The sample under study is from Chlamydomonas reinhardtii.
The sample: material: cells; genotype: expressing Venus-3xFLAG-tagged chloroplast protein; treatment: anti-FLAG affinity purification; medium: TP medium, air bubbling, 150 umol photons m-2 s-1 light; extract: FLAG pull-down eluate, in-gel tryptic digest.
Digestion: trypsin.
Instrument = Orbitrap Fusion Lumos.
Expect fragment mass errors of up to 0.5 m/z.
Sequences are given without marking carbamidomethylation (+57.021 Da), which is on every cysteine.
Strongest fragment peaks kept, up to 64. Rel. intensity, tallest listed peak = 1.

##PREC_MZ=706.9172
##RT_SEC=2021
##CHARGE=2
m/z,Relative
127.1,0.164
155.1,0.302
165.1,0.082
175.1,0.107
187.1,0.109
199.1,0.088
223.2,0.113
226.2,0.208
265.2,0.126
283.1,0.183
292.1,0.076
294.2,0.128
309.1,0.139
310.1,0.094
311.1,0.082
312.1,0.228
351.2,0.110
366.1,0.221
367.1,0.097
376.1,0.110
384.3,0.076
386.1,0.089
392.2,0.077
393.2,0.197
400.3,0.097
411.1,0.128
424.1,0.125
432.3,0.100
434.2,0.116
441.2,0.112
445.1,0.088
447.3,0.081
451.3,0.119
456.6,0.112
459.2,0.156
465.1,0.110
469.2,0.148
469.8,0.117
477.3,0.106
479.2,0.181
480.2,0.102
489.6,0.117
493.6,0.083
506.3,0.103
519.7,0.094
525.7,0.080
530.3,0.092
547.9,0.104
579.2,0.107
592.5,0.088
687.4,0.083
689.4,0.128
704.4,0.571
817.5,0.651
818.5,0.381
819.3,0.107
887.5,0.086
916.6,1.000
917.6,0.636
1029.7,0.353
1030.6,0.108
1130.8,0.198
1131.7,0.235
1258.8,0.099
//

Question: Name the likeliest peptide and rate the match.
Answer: GPQTLVLPTIFAR
Match confidence: 99%

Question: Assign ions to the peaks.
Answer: a2 (127.1); b2 (155.1); y1 (175.1); b3-18 (265.2); b3 (283.1); b4-18 (366.1); b4 (384.3); y3 (393.2); a5 (469.2); b5-18 (479.2); y4 (506.3); y6-17 (687.4); y6 (704.4); y7 (817.5); y7 isotope (818.5); y8 (916.6); y8 isotope (917.6); y9 (1029.7); y9 isotope (1030.6); y10 (1130.8); y11 (1258.8)

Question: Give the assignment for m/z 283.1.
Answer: The m/z 283.1 peak is b3, meaning the first 3 residues (GPQ), charge 1+.

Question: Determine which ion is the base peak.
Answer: The ion at m/z 916.6 is y8, corresponding to the last 8 residues (VLPTIFAR), charge 1+.

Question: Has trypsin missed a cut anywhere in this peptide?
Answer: Missed sites: 0.